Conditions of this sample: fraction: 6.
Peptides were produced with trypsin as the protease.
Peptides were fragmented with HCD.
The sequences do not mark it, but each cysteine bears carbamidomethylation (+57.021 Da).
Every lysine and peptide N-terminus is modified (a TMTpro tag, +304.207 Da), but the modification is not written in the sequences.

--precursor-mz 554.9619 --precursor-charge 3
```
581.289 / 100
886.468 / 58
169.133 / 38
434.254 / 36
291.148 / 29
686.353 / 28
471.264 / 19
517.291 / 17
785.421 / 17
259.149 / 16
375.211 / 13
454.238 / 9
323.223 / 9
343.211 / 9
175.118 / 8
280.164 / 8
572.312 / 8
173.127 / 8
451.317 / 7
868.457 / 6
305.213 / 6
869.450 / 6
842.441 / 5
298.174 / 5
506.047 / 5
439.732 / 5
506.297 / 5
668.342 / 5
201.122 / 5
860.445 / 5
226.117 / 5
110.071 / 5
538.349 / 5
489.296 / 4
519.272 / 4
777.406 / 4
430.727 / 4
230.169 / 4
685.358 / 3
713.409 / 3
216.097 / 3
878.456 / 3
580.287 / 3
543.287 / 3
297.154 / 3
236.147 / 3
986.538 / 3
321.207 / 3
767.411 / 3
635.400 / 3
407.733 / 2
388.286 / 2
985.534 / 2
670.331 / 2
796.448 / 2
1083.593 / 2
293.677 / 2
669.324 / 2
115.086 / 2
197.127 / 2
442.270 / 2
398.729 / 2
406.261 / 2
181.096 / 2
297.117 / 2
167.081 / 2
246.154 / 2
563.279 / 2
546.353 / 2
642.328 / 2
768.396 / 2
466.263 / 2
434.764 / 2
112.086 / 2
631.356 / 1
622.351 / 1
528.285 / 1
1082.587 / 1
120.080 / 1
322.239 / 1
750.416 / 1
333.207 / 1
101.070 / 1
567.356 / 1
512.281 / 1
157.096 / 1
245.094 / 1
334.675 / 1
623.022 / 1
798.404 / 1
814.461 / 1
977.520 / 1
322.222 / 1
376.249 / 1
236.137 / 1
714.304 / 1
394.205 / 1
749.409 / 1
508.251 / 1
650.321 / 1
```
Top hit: EM(+15.99)PVTVNTPQAR - high, 99%
Mods: oxidation on M2
Theoretical neutral mass: 1661.8731 Da
Error: -5.6 ppm
Explained intensity: 69%
Precursor neutral mass: 1661.864 Da
Order not shown by the fragments: P9-Q10
Fragment assignments:
y1 175.12
y2 246.15
y4 471.26
y4(2+) 236.14
y5 572.31
y6 686.35
y7 785.42
y8 886.47
y9 985.53
y10 1082.59
b1 434.25
b2 581.29
b4 777.41
b5 878.46
b6 977.52
y4-NH3 454.24
y6-H2O 668.34
y6-NH3 669.32
y6-H2O(2+) 334.68
y7-H2O 767.41
y7-NH3 768.40
y8-H2O 868.46
y8-NH3 869.45
b2-CH4SO 517.29
b2-H2O 563.28
b4-CH4SO 713.41
b5-CH4SO 814.46
b5-H2O 860.45
a1 406.26
a4 749.41
int PV-CO 169.13
int VT-CO 173.13
int PV 197.13
int VT 201.12
int NT 216.10
int PQ 226.12
int M(+15.99)P 245.09
int PVT-H2O 280.16
int PQA 297.15
int PVT 298.17
Imm-Q 101.07
Imm-R-NH3 112.09
tag ion 305.21
y9+i 986.54